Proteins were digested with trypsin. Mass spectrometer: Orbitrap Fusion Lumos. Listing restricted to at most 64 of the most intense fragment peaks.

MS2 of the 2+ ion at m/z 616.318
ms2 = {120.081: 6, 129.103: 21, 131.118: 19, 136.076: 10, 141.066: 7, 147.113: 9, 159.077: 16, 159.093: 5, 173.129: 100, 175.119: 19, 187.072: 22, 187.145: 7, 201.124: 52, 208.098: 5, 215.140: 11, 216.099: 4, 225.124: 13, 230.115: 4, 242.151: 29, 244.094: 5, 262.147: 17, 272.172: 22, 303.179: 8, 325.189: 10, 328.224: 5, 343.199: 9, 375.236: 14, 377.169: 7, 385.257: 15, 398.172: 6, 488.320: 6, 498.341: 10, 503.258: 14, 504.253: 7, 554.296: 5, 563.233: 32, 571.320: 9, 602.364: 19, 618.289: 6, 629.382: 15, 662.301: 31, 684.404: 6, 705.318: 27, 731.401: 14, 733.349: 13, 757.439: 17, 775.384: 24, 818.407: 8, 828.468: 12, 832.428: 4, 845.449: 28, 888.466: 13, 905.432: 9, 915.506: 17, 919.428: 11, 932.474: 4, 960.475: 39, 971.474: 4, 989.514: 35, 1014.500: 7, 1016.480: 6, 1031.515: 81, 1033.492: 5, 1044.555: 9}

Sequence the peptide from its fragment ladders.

Since the precursor at m/z 616.318 has charge 2+, its neutral mass is 1230.621 Da.

The y ions, taken from the C-terminus, build up from water plus a proton (19.018):
y1 175.119: +156.101 = R
y3 375.236: +200.117 = a gap consistent with L/I + S, or T + V
y4 488.320: +113.084 = L/I
y5 602.364: +114.044 = N
y6 731.401: +129.037 = E
y7 845.449: +114.048 = N
y8 960.475: +115.026 = D
y9 1031.515: +71.040 = A
Last y ion to MH+: 200.11 = a gap consistent with L/I + S, or T + V

Sequence with mass gaps: <gap 200.11>ADNENL<gap 200.117>R. L = Leu or Ile.

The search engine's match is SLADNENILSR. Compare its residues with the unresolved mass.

200.11: SL, 200.116 by calculation
200.117: LS, 200.116 by calculation
Total: 1230.620 Da calculated, 1230.621 Da from the precursor.

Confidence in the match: 0.99
Annotated peaks: 175.119: y(1) | 375.236: y(3) | 488.320: y(4) | 602.364: y(5) | 731.401: y(6) | 845.449: y(7) | 960.475: y(8) | 1031.515: y(9) | 201.124: b(2) | 173.129: a(2)